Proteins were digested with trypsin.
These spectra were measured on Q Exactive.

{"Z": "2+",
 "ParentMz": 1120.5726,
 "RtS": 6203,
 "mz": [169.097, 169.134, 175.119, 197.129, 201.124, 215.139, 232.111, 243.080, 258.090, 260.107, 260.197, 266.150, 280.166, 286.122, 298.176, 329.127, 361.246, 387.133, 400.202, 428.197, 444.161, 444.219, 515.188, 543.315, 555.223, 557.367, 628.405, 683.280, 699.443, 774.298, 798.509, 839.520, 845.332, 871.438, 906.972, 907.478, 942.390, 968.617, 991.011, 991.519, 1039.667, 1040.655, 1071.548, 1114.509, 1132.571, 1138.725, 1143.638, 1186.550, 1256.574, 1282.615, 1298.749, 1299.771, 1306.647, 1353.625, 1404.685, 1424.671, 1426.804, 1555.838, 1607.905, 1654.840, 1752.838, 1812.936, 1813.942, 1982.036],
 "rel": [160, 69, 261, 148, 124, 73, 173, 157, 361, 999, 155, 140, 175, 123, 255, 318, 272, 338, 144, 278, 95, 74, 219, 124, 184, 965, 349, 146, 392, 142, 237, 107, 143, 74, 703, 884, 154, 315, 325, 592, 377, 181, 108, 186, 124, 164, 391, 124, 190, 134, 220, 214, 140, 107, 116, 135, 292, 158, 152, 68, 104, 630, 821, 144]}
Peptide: VC[Carbamidomethyl]PAPC[Carbamidomethyl]EGAC[Carbamidomethyl]VAGLVAAPVTIK - very high
Calculated monoisotopic mass: 2239.1163 Da
Matched intensity: 71%
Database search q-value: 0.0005
Precursor neutral mass: 2239.131 Da
Identified fragments: y2 260.197 | y3 361.246 | y5 557.367 | y6 628.405 | y7 699.443 | y8 798.509 | y10 968.617 | y12 1138.725 | y13 1298.749 | y15 1426.804 | y16 1555.838 | y18 1812.936 | y18²⁺ 906.972 | y20²⁺ 991.011 | b2 260.107 | b4 428.197 | b9 942.390 | a2 232.111 | a4 400.202 | int. PA 169.097 | int. PV-CO 169.134 | int. PV 197.129 | int. VT 201.124 | int. TI 215.139 | int. C[Carbamidomethyl]P 258.090 | int. PAP 266.150 | int. PVT-H2O 280.166 | int. PVT 298.176 | int. C[Carbamidomethyl]PA 329.127 | int. PC[Carbamidomethyl]E 387.133 | int. PAPC[Carbamidomethyl]E 555.223 | y18²⁺ 13C 907.478 | y20²⁺ 13C 991.519 | y18 13C 1813.942